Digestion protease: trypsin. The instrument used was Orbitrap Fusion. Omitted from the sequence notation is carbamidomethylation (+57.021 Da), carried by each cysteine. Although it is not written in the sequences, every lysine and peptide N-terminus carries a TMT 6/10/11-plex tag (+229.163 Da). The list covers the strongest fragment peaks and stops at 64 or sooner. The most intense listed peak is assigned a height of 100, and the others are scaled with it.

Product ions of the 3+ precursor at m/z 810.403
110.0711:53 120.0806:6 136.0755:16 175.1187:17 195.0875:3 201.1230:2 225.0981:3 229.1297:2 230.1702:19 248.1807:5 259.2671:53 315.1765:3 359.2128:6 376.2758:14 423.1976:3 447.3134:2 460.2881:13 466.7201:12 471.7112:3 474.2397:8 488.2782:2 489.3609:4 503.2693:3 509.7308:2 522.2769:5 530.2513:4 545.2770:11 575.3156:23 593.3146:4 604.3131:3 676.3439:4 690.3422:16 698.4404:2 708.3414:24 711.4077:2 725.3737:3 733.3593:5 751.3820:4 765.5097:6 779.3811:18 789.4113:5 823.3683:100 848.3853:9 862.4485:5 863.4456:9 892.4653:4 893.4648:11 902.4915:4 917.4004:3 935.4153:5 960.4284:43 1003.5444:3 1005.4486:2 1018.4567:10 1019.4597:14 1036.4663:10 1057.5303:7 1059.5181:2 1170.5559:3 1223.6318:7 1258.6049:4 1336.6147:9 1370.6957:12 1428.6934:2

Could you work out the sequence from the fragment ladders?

The precursor at m/z 810.403, charge 3+, has a neutral mass of 2428.187 Da.

y series, read from the C-terminus, starting from water plus a proton (19.018):
y1 175.1187: +156.1009 = R
y ion 460.2881: +285.1694 = a gap that this step does not resolve
y ion 575.3156: +115.0275 = D
y ion 690.3422: +115.0266 = tentatively D
y ion 789.4113: +99.0691 = V
y ion 902.4915: +113.0802 = L/I
y ion 1003.5444: +101.0529 = T
y ion 1223.6318: +220.0874 = possibly G + Y (order not shown)
y ion 1370.6957: +147.0639 = F
From the final y ion to the full peptide (MH+): 1058.50 = a gap that this step does not resolve

In the b series, reading runs from the N-terminus and begins at a proton (1.007):
b1 359.2128: +358.2055 = E with the terminal +229.16
b2 474.2397: +115.0269 = D
b3 545.2770: +71.0373 = A
b4 708.3414: +163.0644 = Y
b5 823.3683: +115.0269 = D
b6 960.4284: +137.0601 = H

Across the two ladders, b 960.4284 to the complement of y 1370.6957: 99.08 = V

Partial sequence: EDAYDHVF[220.0874]TLV[115.0266]D[285.1694]R. L = Leu or Ile.

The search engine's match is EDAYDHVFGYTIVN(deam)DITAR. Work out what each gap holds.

- GY: calculated 220.085, observed 220.0874
- N(deam): calculated 115.027, observed 115.0266
- ITA: calculated 285.169, observed 285.1694
Whole peptide: calculated 2428.175 Da, measured 2428.187.

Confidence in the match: 0.99
Assignments: b5 at 823.3683, Imm-H at 110.0711, b6 at 960.4284, b4 at 708.3414, y5 at 575.3156, whole tag at 230.1702, y1 at 175.1187, y6 at 690.3422, Imm-Y at 136.0755, y4 at 460.2881, y12 at 1370.6957, b3 at 545.2770, b2 at 474.2397, y11 at 1223.6318, b1 at 359.2128, Imm-F at 120.0806, y7 at 789.4113, b7^2 at 530.2513, y8 at 902.4915, b6-H2O^2 at 471.7112, y9 at 1003.5444, y2-NH3 at 229.1297